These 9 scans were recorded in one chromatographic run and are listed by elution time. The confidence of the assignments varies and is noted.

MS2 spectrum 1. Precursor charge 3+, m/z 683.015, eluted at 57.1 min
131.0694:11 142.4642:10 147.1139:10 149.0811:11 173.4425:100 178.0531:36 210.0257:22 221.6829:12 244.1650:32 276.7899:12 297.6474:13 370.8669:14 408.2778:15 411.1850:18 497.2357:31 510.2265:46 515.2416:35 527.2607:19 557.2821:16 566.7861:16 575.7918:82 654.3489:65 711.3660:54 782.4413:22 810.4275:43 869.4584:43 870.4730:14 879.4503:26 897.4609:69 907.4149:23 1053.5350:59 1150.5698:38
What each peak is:
- y1, 147.11
- y2, 244.17
- y5, 557.28
- y6, 654.35
- y10, 1053.54
- y10++, 527.26
- y11, 1150.57
- y11++, 575.79
- b4, 515.24
- b6, 711.37
- b7, 810.43
- b8, 897.46
- y11-H2O++, 566.79
- b4-H2O, 497.24
- b5-H2O++, 297.65
- b8-H2O, 879.45
- internal PPSE, 411.19
Candidates, best first:
#1 RC[Carbamidomethyl]PTPVVSPPSTNPPSEPK (prob. 0.99)

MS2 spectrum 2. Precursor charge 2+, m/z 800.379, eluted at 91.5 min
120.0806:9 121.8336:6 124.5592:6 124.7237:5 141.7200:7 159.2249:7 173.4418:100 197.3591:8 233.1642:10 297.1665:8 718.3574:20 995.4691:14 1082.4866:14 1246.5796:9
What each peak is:
- y6, 718.36
- y8, 995.47
- y9, 1082.49
- a2, 233.16
- immonium F, 120.08
Candidates, best first:
#1 FIEQSYNPVSEMR (prob. 0.90)

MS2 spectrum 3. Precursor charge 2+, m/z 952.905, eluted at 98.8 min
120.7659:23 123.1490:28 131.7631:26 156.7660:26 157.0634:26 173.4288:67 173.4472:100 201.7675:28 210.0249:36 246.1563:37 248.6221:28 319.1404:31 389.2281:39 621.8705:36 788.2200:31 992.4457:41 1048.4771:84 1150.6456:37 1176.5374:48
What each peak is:
- y2, 246.16
- y10, 1048.48
- y11, 1176.54
Candidates, best first:
#1 EYSSDFQGADMAEIDAR (prob. 0.60)

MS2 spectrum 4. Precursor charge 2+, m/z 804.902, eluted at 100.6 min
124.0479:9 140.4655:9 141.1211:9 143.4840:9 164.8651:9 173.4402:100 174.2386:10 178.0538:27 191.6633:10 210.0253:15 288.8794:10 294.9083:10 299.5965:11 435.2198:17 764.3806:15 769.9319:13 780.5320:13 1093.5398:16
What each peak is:
- y4, 435.22
- y7, 764.38
- y10, 1093.54
Candidates, best first:
#1 LSDSLDTLSEISSNK (prob. 0.60)

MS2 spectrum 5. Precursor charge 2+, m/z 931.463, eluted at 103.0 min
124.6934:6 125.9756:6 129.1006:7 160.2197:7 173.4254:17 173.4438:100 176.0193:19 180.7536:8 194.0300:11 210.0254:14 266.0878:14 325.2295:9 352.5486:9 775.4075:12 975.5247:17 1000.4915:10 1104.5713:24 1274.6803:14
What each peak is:
- y7, 775.41
- y9, 975.52
- y10, 1104.57
- y12, 1274.68
Candidates, best first:
#1 ELDTEGLETVQQTVGSR (prob. 0.90)

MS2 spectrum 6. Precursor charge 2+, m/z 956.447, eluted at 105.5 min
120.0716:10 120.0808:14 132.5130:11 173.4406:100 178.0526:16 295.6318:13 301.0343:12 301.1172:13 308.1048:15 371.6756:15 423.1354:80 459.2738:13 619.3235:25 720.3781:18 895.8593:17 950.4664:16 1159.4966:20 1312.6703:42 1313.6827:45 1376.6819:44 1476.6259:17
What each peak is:
- y5, 619.32
- y6, 720.38
- y8, 950.47
- y12, 1376.68
- b2, 308.10
- b3, 423.14
- immonium F, 120.08
Candidates, best first:
#1 FC[Carbamidomethyl]DLPLSETETPM[Oxidation]SLR (prob. 0.90)

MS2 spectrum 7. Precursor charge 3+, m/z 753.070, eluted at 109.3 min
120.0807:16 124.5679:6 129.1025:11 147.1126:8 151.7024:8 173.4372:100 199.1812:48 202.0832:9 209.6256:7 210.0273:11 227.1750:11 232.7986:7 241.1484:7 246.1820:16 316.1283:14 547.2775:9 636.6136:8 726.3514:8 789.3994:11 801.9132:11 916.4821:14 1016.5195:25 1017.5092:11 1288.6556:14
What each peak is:
- y1, 147.11
- y2, 246.18
- y5, 547.28
- y7, 789.40
- y11, 1288.66
- y14++, 801.91
- b2, 227.18
- y1-H2O, 129.10
- a2, 199.18
Candidates, best first:
#1 IISNNLSNIEELKEIDADVK (prob. 0.90)

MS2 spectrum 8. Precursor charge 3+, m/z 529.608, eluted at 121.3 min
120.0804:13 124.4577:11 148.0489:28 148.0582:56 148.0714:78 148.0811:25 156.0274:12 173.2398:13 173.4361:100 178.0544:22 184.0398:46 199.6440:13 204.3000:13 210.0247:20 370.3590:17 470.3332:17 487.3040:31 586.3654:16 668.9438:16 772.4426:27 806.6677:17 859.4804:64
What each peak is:
- y4, 487.30
- y5, 586.37
- y6, 772.44
- y7, 859.48
- immonium F, 120.08
Candidates, best first:
#1 SQDLFHSWVAQLR (prob. 0.90)

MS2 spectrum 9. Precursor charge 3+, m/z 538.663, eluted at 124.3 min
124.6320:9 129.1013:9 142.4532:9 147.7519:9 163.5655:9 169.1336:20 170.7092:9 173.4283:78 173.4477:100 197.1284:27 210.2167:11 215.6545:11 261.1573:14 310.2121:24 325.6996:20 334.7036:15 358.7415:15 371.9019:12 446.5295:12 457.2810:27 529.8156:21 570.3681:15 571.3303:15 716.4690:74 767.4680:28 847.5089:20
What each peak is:
- y5++, 310.21
- y6, 716.47
- y6++, 358.74
- y7, 847.51
- b6++, 334.70
- b7, 767.47
- y1-H2O, 129.10
- b6-H2O++, 325.70
- internal PVIF, 457.28
- internal PVIFI, 570.37
Candidates, best first:
#1 LKDLTPVMPVIFIK (prob. 0.90)

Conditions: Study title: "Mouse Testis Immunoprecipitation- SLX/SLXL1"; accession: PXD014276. Organism: Mus musculus. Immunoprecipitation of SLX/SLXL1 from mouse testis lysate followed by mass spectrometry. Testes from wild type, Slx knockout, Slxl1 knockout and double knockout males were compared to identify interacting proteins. Conditions of this sample: material: testis lysate; treatment: SLX/SLXL1 antibody immunoprecipitation. Peptides were generated by digestion with trypsin. MS/MS fragmentation: HCD.